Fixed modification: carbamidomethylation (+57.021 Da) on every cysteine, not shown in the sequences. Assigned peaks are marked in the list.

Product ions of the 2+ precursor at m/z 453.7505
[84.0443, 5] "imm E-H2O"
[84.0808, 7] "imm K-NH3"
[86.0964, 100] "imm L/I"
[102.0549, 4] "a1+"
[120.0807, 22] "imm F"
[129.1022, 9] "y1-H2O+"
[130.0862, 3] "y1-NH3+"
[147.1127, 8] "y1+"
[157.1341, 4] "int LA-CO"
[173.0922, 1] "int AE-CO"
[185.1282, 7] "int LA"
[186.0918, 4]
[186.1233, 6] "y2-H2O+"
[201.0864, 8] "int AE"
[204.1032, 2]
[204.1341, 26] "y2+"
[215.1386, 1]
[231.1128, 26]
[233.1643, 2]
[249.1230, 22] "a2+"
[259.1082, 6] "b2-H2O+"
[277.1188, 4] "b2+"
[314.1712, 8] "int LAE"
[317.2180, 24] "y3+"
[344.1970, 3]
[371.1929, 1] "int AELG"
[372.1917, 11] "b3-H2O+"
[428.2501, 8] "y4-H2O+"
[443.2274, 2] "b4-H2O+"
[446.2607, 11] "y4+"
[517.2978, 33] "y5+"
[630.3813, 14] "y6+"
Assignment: EFLAELGK [0.99]
Elemental formula: C42H67N9O13
Precursor error: +0.7 ppm
Explained intensity: 90%
Bonds covered: 6 of 7
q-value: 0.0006
Measured neutral mass: 905.486 Da
Order not shown by the fragments: E1-F2

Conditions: The study profiles the whole proteomes of 7 Helicobacter pylori strains by LC-MS/MS. It searches the data against a non-redundant tryptic peptide database built from 52 sequenced H. pylori genomes, so that strains without a sequenced genome can also be analysed. Strains are clustered by proteome profile and compared with genome-based clustering, and phosphorylation sites are identified. Sample conditions: organism: Helicobacter pylori. The peptides come from proteins digested with trypsin.